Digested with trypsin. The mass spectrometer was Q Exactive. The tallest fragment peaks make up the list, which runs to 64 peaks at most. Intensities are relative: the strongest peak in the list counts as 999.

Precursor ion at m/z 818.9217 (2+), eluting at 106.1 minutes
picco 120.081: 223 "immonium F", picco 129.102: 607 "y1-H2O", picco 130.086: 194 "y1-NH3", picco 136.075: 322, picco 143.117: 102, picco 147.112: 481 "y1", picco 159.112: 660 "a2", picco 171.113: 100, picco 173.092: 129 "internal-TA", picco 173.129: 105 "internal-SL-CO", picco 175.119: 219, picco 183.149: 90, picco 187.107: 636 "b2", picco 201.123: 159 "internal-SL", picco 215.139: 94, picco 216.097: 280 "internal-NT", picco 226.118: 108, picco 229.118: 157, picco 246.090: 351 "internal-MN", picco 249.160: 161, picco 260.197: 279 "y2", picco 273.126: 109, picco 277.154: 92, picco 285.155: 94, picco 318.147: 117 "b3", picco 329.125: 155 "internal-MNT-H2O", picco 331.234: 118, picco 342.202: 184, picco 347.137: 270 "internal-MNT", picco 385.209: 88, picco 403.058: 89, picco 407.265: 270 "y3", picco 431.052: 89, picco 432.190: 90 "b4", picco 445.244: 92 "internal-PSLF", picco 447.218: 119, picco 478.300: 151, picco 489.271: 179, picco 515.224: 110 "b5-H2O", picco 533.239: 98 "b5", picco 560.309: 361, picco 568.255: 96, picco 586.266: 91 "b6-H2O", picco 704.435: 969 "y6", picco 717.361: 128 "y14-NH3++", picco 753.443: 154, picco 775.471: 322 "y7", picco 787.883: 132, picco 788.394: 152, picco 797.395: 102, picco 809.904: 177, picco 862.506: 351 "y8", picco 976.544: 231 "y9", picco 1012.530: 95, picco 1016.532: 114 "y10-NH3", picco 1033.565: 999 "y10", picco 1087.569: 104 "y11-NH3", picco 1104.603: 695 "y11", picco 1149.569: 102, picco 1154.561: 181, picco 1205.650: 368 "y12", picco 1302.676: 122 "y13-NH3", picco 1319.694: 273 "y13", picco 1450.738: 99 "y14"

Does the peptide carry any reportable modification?
Modifications to report: none.

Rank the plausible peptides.
SVMNTAGNSAPSLFLK (prob. 0.99)

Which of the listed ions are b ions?
b2, b3, b4 and b5.